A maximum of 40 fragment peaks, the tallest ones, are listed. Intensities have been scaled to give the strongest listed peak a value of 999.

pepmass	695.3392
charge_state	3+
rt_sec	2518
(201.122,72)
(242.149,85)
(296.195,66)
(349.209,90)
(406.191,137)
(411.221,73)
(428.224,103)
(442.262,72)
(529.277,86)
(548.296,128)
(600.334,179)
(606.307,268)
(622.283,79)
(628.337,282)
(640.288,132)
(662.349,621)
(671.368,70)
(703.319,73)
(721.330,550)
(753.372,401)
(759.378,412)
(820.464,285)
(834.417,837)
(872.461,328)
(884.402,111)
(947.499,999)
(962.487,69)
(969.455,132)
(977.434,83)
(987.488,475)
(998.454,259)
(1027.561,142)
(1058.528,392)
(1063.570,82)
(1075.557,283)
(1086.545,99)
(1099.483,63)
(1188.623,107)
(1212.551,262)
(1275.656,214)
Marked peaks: y4 = 428.224; y6 = 628.337; y7 = 759.378; y8 = 872.461; y9 = 987.488; b7 = 753.372; b9 = 998.454; b11 = 1212.551; b18^2 = 969.455; internal PVDV = 411.221; internal PVDVND = 640.288
Top hit: IPVDVNDMNVDLMSISGHK
How sure: firm, 98%
Mods: none
Molecular formula: C88H146N24O30S2
Theoretical neutral mass: 2083.0078 Da
Backbone bonds with an ion: 8 of 18
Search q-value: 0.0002
Protein: cysteine desulfurase (PPAR00522_LOCUS11277, A0A6U0VN47)
Location: 241-259
Measured neutral mass: 2082.996 Da
Order not shown by the fragments: I1-D7, M8-N9, S14-I15, S16-H18

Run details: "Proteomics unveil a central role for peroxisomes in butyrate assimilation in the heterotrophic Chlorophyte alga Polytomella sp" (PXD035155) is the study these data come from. The sample originates from Polytomella sp. SAG 198.80. Experimental condition: strain: SAG 198.80; material: cells; medium: HAP medium with acetate (1 gC/L); time: exponential growth phase. Cleavage enzyme: trypsin. Data acquired on Q Exactive HF.